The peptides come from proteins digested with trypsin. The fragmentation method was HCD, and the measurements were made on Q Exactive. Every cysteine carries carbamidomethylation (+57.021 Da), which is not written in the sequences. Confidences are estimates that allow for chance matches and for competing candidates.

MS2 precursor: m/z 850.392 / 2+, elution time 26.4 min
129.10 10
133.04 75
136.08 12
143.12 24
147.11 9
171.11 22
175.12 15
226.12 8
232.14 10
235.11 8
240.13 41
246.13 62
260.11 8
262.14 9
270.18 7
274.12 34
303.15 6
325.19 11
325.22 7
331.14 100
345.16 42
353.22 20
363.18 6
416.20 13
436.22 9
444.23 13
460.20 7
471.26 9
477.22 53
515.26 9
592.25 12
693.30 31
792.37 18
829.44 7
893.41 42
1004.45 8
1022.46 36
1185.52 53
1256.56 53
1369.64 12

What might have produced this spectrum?
1) AVCIAYETVTDNMGR (confidence 99%)

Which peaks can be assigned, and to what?
m/z 133.04: C(cam) immonium
m/z 136.08: Y immonium
m/z 143.12: a2
m/z 171.11: b2
m/z 175.12: y1
m/z 232.14: y2
m/z 235.11: internal AY
m/z 246.13: internal CI-CO
m/z 260.11: internal VC
m/z 274.12: internal CI
m/z 303.15: a3
m/z 331.14: b3
m/z 345.16: internal CIA
m/z 363.18: y3
m/z 444.23: b4
m/z 460.20: y4-NH3
m/z 477.22: y4
m/z 515.26: b5
m/z 592.25: y5
m/z 693.30: y6
m/z 792.37: y7
m/z 893.41: y8
m/z 1004.45: y9-H2O
m/z 1022.46: y9
m/z 1185.52: y10
m/z 1256.56: y11
m/z 1369.64: y12

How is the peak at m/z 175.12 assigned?
m/z 175.12 represents y1, namely the last residue (R), charge 1+.

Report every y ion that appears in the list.
y1, y2, y3, y4, y5, y6, y7, y8, y9, y10, y11 and y12.